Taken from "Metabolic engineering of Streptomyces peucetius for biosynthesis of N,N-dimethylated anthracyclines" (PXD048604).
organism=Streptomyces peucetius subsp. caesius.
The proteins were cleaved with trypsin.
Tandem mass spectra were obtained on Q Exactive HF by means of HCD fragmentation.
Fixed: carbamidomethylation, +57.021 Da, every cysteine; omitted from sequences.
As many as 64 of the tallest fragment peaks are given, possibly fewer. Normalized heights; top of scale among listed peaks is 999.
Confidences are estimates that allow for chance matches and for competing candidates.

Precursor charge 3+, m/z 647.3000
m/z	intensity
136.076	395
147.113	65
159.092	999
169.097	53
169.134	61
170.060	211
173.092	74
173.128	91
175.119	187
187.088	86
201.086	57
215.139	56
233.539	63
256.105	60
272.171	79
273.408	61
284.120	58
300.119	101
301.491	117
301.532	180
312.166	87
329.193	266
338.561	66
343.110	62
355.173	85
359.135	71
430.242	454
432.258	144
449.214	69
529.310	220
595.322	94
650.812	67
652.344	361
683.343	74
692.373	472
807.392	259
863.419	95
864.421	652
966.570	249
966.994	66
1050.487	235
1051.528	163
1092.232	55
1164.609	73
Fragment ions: 175.119: y1 | 272.171: y2 | 329.193: y3 | 430.242: y4 | 529.310: y5 | 692.373: y6 | 807.392: y7 | 864.421: y8 | 312.166: y3-NH3 | 256.105: b2-H2O | 355.173: b3-H2O | 173.092: int TA | 201.086: int AE | 359.135: int WGD | 136.076: imm. Y | 159.092: imm. W
First choice: WSVSETAEWGDYVTGPR 0.99
Mods: none; Monoisotopic mass: 1938.8748 Da; Intensity explained: 59%; Bond coverage: 8 of 16; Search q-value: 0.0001; Observed mass: 1938.878 Da; Residues the ladder does not order: W1-W9